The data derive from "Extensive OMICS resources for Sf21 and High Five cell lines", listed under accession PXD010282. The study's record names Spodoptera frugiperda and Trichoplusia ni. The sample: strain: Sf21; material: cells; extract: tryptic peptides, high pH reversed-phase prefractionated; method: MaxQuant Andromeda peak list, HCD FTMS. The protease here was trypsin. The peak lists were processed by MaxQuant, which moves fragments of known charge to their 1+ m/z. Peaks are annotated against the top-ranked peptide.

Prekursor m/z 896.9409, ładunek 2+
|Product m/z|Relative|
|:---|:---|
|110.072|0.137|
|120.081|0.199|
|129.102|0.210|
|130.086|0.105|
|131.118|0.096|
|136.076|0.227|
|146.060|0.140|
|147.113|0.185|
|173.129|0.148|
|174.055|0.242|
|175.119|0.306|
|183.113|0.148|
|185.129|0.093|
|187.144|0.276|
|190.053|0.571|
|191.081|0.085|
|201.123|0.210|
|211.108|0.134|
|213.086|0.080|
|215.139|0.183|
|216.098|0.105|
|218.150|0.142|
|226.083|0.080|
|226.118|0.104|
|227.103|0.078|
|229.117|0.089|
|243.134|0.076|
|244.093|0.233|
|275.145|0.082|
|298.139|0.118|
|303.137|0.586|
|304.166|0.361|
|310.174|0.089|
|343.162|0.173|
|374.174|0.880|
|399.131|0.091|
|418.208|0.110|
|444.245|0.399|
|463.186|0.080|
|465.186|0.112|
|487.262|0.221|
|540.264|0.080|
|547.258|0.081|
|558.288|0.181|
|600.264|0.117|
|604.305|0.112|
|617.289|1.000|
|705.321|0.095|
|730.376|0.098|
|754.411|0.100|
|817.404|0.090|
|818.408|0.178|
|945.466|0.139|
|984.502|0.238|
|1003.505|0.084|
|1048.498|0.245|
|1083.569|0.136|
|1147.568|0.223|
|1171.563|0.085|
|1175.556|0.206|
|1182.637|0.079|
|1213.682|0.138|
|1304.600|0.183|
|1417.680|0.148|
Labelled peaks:
* 147.11 = y1
* 218.15 = y2
* 444.25 = y4
* 558.29 = y5
* 705.32 = y6
* 818.41 = y7
* 1048.50 = y9
* 1147.57 = y10
* 304.17 = b2
* 418.21 = b3
* 129.10 = y1-H2O
* 130.09 = y1-NH3
* 201.12 = y2-NH3
* 754.41 = y7-CH4SO
* 984.50 = y9-CH4SO
* 1083.57 = y10-CH4SO
* 1182.64 = y11-CH4SO
* 298.14 = int PEA
* 343.16 = int NEV
Assignment: LW[Trp->Kynurenin]NEVVTELM[Oxidation]NPEAK [probable, 90%]
Mods: oxidation to kynurenine on W2 and oxidation on M10 | Precursor error: -2.3 ppm | Intensity explained: 29% | Bonds covered: 10 of 14 | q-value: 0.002 | Order taken from the database: L1-W2, E4-V5, T7-E8, P12-E13